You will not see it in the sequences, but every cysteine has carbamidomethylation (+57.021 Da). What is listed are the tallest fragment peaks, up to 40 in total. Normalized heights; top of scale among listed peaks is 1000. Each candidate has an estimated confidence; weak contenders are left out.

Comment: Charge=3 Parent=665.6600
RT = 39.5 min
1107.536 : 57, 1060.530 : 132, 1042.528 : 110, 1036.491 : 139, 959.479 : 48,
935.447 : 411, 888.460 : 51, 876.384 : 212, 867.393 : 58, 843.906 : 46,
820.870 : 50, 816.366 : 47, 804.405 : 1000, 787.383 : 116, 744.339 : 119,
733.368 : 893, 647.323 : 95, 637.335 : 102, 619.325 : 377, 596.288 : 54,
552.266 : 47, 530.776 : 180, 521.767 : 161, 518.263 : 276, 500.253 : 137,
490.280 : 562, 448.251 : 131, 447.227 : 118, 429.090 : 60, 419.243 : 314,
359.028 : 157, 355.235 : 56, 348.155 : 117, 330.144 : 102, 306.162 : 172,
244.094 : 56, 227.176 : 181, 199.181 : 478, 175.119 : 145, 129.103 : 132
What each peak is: 175.119 is y1, 199.181 is a2, 227.176 is b2, 244.094 is internal NE, 306.162 is y2, 355.235 is b3, 419.243 is y3, 490.280 is y4, 521.767 is b9-H2O 2+, 530.776 is b9 2+, 596.288 is b10 2+, 619.325 is y5, 733.368 is y6, 744.339 is b13-H2O 2+, 787.383 is y7-NH3, 804.405 is y7, 820.870 is y14 2+, 876.384 is y15-NH3 2+, 888.460 is b7, 935.447 is y8, 959.479 is b8, 1036.491 is y9, 1042.528 is b9-H2O, 1060.530 is b9, 1107.536 is y10
Sequence: LLQM[+15.9949]KEEATMANEALMR
How sure: highly likely, 90%
Alternatives: n/a
Modified residues: oxidation on M4 | Calculated monoisotopic mass: 1993.9635 Da | Mass error: -2.7 ppm | From protein: Merlin (NF2, P35240) | Position in protein: 360-376 | Residues whose order the peaks leave open: M4-E7

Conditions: Sample organism: Homo sapiens. Enzyme used for proteolysis: trypsin. For these spectra the fragmentation method was HCD.